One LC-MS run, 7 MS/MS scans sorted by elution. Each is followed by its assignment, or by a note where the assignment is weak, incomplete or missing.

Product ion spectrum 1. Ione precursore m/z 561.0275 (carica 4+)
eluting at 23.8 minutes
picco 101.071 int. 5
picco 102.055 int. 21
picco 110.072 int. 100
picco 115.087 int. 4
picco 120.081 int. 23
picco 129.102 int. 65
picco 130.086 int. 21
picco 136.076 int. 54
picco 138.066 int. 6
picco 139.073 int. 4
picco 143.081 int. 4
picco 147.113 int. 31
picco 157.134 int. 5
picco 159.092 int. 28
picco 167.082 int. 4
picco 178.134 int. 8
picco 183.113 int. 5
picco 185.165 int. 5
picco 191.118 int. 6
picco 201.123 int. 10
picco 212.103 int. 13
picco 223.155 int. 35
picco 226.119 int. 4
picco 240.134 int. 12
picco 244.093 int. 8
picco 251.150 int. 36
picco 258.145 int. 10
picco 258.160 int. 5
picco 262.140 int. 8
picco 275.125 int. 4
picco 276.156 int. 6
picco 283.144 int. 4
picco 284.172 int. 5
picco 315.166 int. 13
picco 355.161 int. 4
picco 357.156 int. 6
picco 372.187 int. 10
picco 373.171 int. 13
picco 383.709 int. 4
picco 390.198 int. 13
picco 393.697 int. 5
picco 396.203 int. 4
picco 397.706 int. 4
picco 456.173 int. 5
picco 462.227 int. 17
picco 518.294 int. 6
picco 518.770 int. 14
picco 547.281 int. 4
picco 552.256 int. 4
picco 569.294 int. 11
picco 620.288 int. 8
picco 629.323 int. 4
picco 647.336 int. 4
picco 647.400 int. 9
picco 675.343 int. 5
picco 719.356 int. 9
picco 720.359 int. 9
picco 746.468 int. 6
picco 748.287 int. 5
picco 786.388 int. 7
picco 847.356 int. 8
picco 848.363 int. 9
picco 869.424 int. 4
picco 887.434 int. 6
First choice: HLYSRHELTPNEDEKQDK with an M+2 precursor - secure
Molecular formula: C95H147N29O34
From protein: Sodium/hydrogen exchanger 3 (Slc9a3, G3X939)
Protein's organism: Mus musculus
Fragment matches: y1+ = 147.113 | y2+ = 262.140 | y3+ = 390.198 | y4+ = 518.294 | y5+ = 647.336 | b2+ = 251.150 | b6++ = 397.706 | b7++ = 462.227 | b8++ = 518.770 | b9++ = 569.294 | y1-H2O+ = 129.102 | y1-NH3+ = 130.086 | y3-H2O+ = 372.187 | y3-NH3+ = 373.171 | y5-H2O+ = 629.323 | y5-H2O++ = 315.166 | b3-H2O+ = 396.203 | a2+ = 223.155 | PN internal = 212.103 | EK-H2O internal = 240.134 | NE internal = 244.093 | EK internal = 258.145 | PNED internal = 456.173 | immonium Q = 101.071 | immonium E = 102.055 | immonium H = 110.072 | immonium Y = 136.076

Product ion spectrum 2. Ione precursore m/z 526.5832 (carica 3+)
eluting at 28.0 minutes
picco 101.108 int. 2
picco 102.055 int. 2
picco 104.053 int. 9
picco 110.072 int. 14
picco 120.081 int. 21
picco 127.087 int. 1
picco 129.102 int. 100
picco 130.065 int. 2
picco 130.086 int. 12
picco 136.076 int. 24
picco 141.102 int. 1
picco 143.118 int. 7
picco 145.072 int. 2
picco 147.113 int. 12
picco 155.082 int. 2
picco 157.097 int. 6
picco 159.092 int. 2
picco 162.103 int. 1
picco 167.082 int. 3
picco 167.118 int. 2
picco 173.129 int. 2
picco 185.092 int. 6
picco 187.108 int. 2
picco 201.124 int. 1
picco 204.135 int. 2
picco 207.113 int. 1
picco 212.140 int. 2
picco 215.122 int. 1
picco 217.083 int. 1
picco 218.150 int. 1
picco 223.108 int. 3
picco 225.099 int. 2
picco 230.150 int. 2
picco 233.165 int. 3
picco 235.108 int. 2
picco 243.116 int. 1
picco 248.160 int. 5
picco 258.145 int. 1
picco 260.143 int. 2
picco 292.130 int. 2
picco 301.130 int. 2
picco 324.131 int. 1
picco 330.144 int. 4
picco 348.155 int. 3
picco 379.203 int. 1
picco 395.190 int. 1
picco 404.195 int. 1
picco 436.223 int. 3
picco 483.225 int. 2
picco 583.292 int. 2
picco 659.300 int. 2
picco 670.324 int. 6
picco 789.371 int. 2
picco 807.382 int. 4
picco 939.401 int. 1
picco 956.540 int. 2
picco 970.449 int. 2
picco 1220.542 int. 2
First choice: MKPSYYHSFGMTK with an M+1 precursor - secure
Molecular formula: C72H105N17O19S2
From protein: Carotenoid-cleaving dioxygenase, mitochondrial (Bco2, Q99NF1)
Protein's organism: Mus musculus
Fragment matches: y1+ = 147.113 | y2+ = 248.160 | y3+ = 379.203 | y4+ = 436.223 | y5+ = 583.292 | y6+ = 670.324 | y7+ = 807.382 | y7++ = 404.195 | y8+ = 970.449 | y10+ = 1220.542 | y11++ = 659.300 | b2+ = 260.143 | y1-H2O+ = 129.102 | y1-NH3+ = 130.086 | y2-H2O+ = 230.150 | y7-H2O+ = 789.371 | y7-H2O++ = 395.190 | b2-NH3+ = 243.116 | PS-CO internal = 157.097 | PS-H2O internal = 167.082 | PS internal = 185.092 | SF-CO internal = 207.113 | HS internal = 225.099 | SF internal = 235.108 | SFG internal = 292.130 | YH internal = 301.130 | PSY-H2O internal = 330.144 | PSY internal = 348.155 | immonium K = 101.108 | immonium M = 104.053 | immonium H = 110.072 | immonium F = 120.081 | immonium Y = 136.076

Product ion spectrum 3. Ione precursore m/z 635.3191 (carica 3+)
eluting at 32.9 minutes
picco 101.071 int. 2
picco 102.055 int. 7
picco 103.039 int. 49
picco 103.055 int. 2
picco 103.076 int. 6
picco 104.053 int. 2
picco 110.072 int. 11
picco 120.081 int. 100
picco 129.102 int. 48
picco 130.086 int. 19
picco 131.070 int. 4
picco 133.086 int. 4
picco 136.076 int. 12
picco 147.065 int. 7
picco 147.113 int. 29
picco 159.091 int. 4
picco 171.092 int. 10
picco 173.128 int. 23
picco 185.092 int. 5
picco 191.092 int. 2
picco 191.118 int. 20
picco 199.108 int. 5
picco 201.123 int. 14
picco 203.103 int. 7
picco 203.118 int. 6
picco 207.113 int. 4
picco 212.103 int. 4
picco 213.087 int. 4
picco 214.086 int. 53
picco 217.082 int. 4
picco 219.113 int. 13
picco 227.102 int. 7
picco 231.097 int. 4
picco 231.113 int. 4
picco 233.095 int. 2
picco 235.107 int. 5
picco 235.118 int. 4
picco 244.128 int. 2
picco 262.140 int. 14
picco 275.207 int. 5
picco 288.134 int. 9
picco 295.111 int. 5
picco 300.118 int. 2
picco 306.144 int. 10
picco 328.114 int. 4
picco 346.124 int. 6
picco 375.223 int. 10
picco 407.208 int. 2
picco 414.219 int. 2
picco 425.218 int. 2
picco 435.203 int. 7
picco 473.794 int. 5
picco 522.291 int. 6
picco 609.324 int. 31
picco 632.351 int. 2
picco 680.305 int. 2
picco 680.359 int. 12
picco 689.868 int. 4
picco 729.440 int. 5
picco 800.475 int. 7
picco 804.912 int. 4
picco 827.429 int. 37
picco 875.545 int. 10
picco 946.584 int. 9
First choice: FM(ox)TEDTTDAPFRLSKK with an M+1 precursor - favoured
Fragment matches: y1+ = 147.113 | y2+ = 275.207 | y7+ = 875.545 | y8+ = 946.584 | y8++ = 473.794 | y11++ = 632.351 | y12++ = 689.868 | y14++ = 804.912 | b2+ = 295.111 | y1-H2O+ = 129.102 | y1-NH3+ = 130.086 | b2-CH4SO+ = 231.113 | TED-H2O internal = 328.114 | TED internal = 346.124 | PFRLSK internal = 729.440 | immonium E = 102.055 | immonium M = 104.053 | immonium F = 120.081

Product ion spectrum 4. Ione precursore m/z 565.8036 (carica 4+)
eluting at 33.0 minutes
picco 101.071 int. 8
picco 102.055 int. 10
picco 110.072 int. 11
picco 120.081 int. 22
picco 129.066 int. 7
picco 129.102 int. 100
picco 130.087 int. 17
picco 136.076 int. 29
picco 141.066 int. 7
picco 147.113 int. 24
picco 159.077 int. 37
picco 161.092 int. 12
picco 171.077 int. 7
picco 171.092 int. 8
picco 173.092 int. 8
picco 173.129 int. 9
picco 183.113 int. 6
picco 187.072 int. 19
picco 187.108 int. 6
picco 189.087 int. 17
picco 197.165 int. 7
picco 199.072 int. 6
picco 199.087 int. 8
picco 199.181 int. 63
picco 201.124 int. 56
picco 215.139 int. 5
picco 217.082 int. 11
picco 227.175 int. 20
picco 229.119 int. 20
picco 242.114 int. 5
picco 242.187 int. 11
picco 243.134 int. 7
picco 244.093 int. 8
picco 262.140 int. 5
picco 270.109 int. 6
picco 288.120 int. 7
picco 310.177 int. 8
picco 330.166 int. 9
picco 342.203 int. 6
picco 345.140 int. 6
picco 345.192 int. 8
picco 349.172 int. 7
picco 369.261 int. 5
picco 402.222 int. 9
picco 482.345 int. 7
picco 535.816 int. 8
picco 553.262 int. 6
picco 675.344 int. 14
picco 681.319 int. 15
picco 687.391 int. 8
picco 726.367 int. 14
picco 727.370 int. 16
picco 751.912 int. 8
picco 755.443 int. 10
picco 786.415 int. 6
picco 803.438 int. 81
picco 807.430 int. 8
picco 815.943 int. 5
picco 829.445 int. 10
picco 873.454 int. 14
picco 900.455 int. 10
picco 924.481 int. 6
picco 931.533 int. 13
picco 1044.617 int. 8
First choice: ILDATDQESLELKPTSRAGSK with an M+1 precursor - secure
Molecular formula: C95H163N27O36
Fragment matches: y1+ = 147.113 | y8+ = 803.438 | y8++ = 402.222 | y9+ = 931.533 | y10+ = 1044.617 | y13++ = 687.391 | y14++ = 751.912 | y15++ = 815.943 | y16++ = 873.454 | b2+ = 227.175 | b3+ = 342.203 | y1-H2O+ = 129.102 | y1-NH3+ = 130.087 | y4-NH3++ = 173.092 | y8-NH3+ = 786.415 | y15-NH3++ = 807.430 | a2+ = 199.181 | DAT-H2O internal = 270.109 | DAT internal = 288.120 | ESL internal = 330.166 | TDQ internal = 345.140 | immonium Q = 101.071 | immonium E = 102.055

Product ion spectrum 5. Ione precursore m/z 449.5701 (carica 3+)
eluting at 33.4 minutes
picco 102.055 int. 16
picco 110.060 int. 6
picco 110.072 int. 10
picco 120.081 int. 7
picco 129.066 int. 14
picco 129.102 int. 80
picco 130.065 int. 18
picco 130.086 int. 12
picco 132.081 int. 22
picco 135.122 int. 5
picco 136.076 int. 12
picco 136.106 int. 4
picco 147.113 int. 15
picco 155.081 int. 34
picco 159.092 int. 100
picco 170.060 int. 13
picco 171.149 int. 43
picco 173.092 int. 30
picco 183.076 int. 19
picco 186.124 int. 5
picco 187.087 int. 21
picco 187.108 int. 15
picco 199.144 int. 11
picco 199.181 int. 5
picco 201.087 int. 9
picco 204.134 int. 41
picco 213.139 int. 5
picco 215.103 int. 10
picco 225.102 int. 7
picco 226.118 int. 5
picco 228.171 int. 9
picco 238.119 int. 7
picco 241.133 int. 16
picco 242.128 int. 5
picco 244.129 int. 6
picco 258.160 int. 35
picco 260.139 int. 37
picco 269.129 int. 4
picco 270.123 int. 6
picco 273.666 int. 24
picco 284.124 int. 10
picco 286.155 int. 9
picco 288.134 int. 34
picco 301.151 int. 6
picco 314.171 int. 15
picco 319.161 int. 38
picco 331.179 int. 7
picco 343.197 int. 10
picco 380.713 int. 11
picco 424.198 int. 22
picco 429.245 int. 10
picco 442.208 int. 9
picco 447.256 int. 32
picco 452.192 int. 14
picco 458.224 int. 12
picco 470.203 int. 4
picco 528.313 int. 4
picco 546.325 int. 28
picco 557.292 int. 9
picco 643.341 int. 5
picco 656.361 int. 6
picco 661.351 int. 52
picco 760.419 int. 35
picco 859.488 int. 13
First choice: EATWVVDVKN(deam)GK - secure
Molecular formula: C60H95N15O20
From protein: Sterol carrier protein 2 (Scp2, P32020)
Protein's organism: Mus musculus
Fragment matches: y1+ = 147.113 | y2+ = 204.134 | y3+ = 319.161 | y4+ = 447.256 | y5+ = 546.325 | y5++ = 273.666 | y6+ = 661.351 | y6++ = 331.179 | y7+ = 760.419 | y7++ = 380.713 | y8+ = 859.488 | b2+ = 201.087 | y1-H2O+ = 129.102 | y1-NH3+ = 130.086 | y2-H2O+ = 186.124 | y2-NH3+ = 187.108 | y3-H2O+ = 301.151 | y4-H2O+ = 429.245 | y6-H2O+ = 643.341 | b2-H2O+ = 183.076 | b3-H2O+ = 284.124 | b4-H2O+ = 470.203 | a1+ = 102.055 | a2+ = 173.092 | VV-CO internal = 171.149 | VV internal = 199.144 | VD internal = 215.103 | VK internal = 228.171 | KN(deam) internal = 244.129 | WV-CO internal = 258.160 | TW-CO internal = 260.139 | TW-H2O internal = 270.123 | WV internal = 286.155 | TW internal = 288.134 | VVD internal = 314.171 | DVK internal = 343.197 | DVKN(deam) internal = 458.224 | immonium W = 159.092

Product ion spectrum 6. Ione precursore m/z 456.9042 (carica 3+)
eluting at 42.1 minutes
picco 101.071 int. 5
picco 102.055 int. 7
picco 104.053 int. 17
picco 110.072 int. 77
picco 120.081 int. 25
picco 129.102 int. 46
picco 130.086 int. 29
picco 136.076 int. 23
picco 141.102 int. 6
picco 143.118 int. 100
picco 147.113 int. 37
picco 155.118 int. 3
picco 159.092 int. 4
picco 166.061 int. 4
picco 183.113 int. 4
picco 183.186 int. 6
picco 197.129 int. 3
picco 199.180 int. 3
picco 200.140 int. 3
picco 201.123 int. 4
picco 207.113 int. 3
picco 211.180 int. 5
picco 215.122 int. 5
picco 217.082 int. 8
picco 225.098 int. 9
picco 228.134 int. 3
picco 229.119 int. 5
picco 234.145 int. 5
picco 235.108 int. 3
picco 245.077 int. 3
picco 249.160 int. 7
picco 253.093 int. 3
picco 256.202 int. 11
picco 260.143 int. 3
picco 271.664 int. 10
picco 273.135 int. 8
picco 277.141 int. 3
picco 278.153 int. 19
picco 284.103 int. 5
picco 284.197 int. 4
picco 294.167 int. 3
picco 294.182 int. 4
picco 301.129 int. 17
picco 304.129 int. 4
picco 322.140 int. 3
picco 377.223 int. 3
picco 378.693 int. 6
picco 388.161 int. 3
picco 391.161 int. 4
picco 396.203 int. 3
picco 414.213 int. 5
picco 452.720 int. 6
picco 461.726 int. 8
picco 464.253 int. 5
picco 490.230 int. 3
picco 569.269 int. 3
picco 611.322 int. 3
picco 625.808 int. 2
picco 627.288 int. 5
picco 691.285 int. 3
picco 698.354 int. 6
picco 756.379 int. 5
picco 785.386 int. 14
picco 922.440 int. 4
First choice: (cam)-ILYHSSFSVMK - favoured
Fragment matches: y1+ = 147.113 | y2+ = 278.153 | y3+ = 377.223 | y4+ = 464.253 | y5+ = 611.322 | y6+ = 698.354 | y7+ = 785.386 | y8+ = 922.440 | y8++ = 461.726 | b2+ = 284.197 | y1-H2O+ = 129.102 | y1-NH3+ = 130.086 | y2-H2O+ = 260.143 | y8-H2O++ = 452.720 | a1+ = 143.118 | a2+ = 256.202 | SF-CO internal = 207.113 | HS internal = 225.098 | SF internal = 235.108 | YH-CO internal = 273.135 | YH internal = 301.129 | SSF-H2O internal = 304.129 | SSF internal = 322.140 | YHS internal = 388.161 | LYH internal = 414.213 | immonium M = 104.053 | immonium H = 110.072 | immonium F = 120.081 | immonium Y = 136.076

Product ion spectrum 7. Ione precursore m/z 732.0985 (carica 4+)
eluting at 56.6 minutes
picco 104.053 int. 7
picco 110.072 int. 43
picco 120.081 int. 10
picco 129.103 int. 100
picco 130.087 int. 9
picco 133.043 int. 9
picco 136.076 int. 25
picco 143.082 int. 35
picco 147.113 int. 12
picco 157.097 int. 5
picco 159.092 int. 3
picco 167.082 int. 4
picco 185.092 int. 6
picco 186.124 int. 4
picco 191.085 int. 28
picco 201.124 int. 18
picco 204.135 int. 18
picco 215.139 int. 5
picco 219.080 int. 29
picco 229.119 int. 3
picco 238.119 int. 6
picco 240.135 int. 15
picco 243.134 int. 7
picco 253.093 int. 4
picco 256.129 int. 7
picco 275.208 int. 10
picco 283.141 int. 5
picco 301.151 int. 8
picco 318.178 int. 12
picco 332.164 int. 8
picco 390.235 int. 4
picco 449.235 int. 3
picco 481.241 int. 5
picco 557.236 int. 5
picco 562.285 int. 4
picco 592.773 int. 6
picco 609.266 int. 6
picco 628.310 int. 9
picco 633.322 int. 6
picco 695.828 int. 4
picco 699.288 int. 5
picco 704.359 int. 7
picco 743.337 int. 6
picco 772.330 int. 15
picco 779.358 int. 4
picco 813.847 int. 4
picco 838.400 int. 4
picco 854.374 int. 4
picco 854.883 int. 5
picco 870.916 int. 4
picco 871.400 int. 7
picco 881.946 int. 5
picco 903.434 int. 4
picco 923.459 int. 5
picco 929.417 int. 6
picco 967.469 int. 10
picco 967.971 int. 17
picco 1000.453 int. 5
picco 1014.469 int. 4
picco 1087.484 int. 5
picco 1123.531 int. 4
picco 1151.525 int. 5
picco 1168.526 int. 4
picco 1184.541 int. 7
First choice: SMLEKPTDGREVVC(cam)HPSAWDFYNGK with an M+2 precursor - secure
Molecular formula: C128H191N35O40S2
From protein: Angiotensin-converting enzyme (Ace, P09470)
Protein's organism: Mus musculus
Fragment matches: y1+ = 147.113 | y2+ = 204.135 | y3+ = 318.178 | y4+ = 481.241 | y5+ = 628.310 | y6+ = 743.337 | y7+ = 929.417 | y8+ = 1000.453 | y9+ = 1087.484 | y10+ = 1184.541 | y10++ = 592.773 | b2+ = 219.080 | b3+ = 332.164 | y1-H2O+ = 129.103 | y1-NH3+ = 130.087 | y2-H2O+ = 186.124 | y3-NH3+ = 301.151 | a2+ = 191.085 | PSA-H2O internal = 238.119 | PSA internal = 256.129 | PSAWD internal = 557.236 | immonium M = 104.053 | immonium H = 110.072 | immonium F = 120.081 | immonium C(cam) = 133.043 | immonium Y = 136.076 | immonium W = 159.092

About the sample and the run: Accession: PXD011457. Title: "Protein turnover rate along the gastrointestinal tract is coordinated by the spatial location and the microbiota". Organism: Mus musculus. Peptides were generated by digestion with trypsin. For these spectra the fragmentation method was HCD.